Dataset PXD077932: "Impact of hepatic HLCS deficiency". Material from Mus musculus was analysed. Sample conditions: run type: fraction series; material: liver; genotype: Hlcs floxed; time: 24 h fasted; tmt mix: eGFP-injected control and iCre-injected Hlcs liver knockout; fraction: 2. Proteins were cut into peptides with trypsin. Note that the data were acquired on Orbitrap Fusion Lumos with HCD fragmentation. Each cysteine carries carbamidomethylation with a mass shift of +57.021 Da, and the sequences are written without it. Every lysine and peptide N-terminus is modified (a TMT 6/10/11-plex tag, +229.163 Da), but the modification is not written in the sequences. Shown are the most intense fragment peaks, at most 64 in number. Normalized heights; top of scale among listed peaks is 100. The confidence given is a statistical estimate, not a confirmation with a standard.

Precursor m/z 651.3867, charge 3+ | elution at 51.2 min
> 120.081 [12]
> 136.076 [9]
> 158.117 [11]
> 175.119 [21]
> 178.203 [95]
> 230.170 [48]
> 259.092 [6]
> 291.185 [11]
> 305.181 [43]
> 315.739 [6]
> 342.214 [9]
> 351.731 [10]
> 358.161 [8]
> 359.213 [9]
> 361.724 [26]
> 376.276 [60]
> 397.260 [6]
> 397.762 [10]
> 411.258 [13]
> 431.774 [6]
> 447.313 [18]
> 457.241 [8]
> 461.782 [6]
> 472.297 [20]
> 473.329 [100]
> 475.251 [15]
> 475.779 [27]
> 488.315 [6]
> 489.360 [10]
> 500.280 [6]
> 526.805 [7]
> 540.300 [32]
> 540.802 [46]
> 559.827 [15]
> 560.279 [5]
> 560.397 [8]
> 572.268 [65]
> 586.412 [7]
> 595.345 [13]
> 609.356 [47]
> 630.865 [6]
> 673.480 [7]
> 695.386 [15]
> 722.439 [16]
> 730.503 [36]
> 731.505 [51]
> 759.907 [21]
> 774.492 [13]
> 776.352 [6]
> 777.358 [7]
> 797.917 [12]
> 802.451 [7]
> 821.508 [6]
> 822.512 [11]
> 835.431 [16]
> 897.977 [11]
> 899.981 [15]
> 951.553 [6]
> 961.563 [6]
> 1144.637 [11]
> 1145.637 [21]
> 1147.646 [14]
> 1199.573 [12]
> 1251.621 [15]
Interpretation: ELHLVEEVSTLPK [high, 99%]
Modified residues: only the fixed ones
Molecular formula: C83[13C]8H152N18[15N]2O26
Theoretical neutral mass: 1951.1396 Da
Precursor error: -0.7 ppm
Matched intensity: 39%
Backbone bonds with an ion: 11 of 12
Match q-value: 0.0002
Protein's organism: Mus musculus
Measured neutral mass: 1951.138 Da
Residues the ladder does not order: S9-T10
Assignments:
  376.28 y1
  473.33 y2
  586.41 y3
  774.49 y5
  359.21 b1
  472.30 b2
  609.36 b3
  305.18 b3^2
  722.44 b4
  361.72 b4^2
  821.51 b5
  411.26 b5^2
  475.78 b6^2
  540.30 b7^2
  358.16 internal-VEE
  230.17 whole tag